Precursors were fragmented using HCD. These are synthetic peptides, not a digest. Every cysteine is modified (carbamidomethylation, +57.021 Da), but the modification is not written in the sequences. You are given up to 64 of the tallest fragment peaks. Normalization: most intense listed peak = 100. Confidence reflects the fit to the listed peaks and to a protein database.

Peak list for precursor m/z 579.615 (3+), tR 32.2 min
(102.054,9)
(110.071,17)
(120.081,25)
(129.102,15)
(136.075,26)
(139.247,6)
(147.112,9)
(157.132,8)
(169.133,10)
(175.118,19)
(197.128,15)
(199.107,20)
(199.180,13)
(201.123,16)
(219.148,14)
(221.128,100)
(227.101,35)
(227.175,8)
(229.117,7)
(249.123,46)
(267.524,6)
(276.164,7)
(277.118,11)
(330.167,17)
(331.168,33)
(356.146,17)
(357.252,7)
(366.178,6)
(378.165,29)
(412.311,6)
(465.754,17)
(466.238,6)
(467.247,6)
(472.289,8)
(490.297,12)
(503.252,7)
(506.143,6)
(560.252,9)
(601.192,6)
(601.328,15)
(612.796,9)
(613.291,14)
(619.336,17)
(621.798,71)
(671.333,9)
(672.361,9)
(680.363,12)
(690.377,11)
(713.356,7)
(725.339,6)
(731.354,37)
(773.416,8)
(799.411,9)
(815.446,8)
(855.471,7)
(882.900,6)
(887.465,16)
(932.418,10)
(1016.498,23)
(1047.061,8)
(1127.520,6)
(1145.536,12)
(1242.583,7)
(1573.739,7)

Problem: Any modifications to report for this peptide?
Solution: No reportable modification.

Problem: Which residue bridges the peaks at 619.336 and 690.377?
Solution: The gap equals 71.041 and corresponds to alanine (A), which has a residue mass of 71.037.

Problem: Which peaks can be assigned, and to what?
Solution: 102.054 (E immonium), 120.081 (F immonium), 169.133 (VP-CO internal), 175.118 (y1), 197.128 (VP internal), 199.107 (PE-CO internal), 201.123 (EV-CO internal), 221.128 (a2), 227.101 (PE internal), 229.117 (EV internal), 249.123 (b2), 276.164 (y2), 277.118 (FE internal), 356.146 (PEE internal), 378.165 (b3), 472.289 (y4-H2O), 490.297 (y4), 601.328 (y5-H2O), 619.336 (y5), 621.798 (y11-H2O++), 671.333 (y12-H2O++), 672.361 (y6-H2O), 690.377 (y6), 773.416 (y7-H2O), 887.465 (y8-H2O), 1016.498 (y9-H2O), 1145.536 (y10-H2O), 1242.583 (y11-H2O)

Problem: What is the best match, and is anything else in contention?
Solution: TFEVPEENTAETITR, probability 99%